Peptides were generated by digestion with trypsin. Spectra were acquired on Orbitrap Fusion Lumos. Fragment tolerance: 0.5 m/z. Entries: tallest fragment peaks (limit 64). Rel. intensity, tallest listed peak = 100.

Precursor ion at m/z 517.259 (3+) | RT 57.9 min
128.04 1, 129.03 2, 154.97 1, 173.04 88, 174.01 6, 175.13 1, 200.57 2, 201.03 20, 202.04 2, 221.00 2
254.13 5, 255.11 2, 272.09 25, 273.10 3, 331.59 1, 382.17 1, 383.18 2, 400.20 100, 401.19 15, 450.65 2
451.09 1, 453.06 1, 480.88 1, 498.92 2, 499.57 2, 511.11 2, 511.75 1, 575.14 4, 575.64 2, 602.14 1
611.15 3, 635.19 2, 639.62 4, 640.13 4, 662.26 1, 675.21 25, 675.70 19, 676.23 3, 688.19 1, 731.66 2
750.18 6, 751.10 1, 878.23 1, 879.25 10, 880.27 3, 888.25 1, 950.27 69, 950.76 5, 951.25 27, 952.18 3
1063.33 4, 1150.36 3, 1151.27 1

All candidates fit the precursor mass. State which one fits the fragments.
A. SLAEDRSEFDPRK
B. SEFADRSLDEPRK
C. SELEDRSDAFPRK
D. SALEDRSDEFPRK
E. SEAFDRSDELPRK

SLAEDRSEFDPRK (A). The b and y ion matches total 14 for A, 6 for B, 6 for C, 11 for D and 5 for E.

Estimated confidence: near certain
Peak identities:
y1-H2O: 129.03
a2: 173.04
b2: 201.03
b3-H2O: 254.13
b3: 272.09
y3: 400.20
y11 3+: 450.65
y9 2+: 575.14
y10 2+: 639.62
y11 2+: 675.21
b10: 1150.36
b10 isotope: 1151.27